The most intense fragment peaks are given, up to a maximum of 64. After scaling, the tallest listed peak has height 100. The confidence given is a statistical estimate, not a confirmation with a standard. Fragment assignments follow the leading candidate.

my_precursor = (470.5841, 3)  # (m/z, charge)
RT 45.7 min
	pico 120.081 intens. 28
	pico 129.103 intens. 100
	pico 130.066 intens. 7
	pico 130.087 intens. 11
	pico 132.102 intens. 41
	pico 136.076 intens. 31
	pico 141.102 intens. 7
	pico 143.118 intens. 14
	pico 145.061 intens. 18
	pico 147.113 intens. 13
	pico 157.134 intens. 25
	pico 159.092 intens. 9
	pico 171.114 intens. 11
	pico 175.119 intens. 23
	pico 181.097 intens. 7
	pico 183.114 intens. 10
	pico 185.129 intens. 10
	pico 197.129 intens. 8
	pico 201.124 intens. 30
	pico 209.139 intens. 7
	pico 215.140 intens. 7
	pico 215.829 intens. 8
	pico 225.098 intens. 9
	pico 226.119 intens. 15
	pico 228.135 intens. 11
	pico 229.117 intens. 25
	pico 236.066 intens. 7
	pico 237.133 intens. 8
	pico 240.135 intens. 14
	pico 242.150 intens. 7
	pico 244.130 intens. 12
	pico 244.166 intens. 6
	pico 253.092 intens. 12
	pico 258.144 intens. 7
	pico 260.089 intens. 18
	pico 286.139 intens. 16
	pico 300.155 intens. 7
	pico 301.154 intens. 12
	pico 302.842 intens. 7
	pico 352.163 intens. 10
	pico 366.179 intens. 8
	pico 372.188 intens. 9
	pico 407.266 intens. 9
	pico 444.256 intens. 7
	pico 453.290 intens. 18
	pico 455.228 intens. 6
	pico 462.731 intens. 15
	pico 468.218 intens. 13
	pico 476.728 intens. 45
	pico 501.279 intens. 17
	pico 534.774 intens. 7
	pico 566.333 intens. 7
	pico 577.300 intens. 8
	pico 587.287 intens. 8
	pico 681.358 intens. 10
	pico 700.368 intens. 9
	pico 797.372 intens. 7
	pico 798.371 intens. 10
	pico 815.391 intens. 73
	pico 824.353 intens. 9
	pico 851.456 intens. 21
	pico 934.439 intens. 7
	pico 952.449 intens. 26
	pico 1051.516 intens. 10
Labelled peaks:
mz,ion
132.10,y1
301.15,b3
372.19,b4
700.37,b7
815.39,b8
952.45,b9
476.73,b9++
1051.52,b10
455.23,b5-H2O
798.37,b8-NH3
934.44,b9-H2O
468.22,b9-NH3++
352.16,int(DHV)
366.18,int(LDH)
Leading candidate: KGDATNLDHVQVL, very high
Modified residues: none
Formula: C60H100N18O21
Precursor error: -0.4 ppm
Explained intensity: 28%
Neutral mass: 1408.730 Da
Stretches of unproven order: K1-D3, T5-L7, Q11-V12

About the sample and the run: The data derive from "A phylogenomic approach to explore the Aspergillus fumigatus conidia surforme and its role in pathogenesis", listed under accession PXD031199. The sample: material: conidial surface peptides (trypsin shaving); medium: potato dextrose agar. Cleavage enzyme: trypsin. Instrument = Q Exactive HF.